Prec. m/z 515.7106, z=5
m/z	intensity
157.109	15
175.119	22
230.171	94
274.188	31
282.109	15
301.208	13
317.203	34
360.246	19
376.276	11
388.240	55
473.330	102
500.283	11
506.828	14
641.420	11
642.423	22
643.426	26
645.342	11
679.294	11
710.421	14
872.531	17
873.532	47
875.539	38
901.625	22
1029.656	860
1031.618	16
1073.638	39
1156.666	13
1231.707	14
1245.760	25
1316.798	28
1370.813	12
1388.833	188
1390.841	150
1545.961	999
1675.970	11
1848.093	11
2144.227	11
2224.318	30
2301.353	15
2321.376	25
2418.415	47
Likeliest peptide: RPPPPK(tmt)K(tmt)TSSSSRPLPEVR
Conf.: 90%
Mods: a TMT 6/10/11-plex tag on K6 and a TMT 6/10/11-plex tag on K7
Matched intensity: 10%
Bonds covered: 7 of 18
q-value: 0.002
Order not fixed by the main ion series: P4-R13, P14-L15, P16-E17
Assigned peaks: 230.17 (whole tag) | 2418.42 (y18) | 274.19 (y2) | 2224.32 (y16) | 2321.38 (y17) | 175.12 (y1) | 2301.35 (b17) | 157.11 (y1-H2O) | 710.42 (y6) | 500.28 (y4) | 1848.09 (b13-NH3)

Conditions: The biological material was derived from Homo sapiens. Experimental condition: strain: iPSC line with NKX2-1 GFP and SFTPC tdTomato reporters; material: iPSC-derived alveolar epithelial type 2 cells; genotype: doxycycline-inducible KRAS G12D in AAVS1; extract: whole proteome; tmt mix: doxycycline vs vehicle. Enzyme: trypsin. Measurements were performed with Q Exactive HF-X as the instrument. Note that fragments of known charge are reported as if singly charged.